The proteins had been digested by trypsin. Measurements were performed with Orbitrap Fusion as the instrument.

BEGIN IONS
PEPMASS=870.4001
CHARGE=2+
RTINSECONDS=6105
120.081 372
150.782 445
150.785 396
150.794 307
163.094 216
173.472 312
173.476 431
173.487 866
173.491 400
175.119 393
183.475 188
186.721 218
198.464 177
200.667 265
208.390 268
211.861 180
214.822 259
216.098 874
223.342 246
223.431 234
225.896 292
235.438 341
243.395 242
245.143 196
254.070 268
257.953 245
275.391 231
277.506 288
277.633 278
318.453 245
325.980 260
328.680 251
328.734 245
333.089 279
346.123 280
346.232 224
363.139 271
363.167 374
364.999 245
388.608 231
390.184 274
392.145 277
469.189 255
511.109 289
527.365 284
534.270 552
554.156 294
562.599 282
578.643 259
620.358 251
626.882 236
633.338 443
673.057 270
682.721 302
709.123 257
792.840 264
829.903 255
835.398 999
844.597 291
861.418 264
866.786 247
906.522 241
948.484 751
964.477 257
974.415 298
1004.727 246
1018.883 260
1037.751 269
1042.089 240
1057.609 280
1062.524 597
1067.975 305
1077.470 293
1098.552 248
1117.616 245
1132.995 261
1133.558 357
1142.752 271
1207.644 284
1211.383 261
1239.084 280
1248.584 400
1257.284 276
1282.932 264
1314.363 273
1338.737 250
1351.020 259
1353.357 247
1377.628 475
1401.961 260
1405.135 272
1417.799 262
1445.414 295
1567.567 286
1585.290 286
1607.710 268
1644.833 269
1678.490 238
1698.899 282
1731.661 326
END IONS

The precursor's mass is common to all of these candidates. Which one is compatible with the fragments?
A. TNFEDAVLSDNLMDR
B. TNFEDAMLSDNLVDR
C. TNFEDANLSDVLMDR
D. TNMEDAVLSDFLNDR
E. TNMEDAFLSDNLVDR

Answer: C (TNFEDANLSDVLMDR).

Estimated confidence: 0.99
Labelled peaks: 120.081: immonium F, 175.119: y1, 216.098: b2, 363.167: b3, 392.145: int. FED, 534.270: y4, 633.338: y5, 835.398: y7, 948.484: y8, 974.415: b9-H2O, 1062.524: y9, 1133.558: y10, 1248.584: y11, 1377.628: y12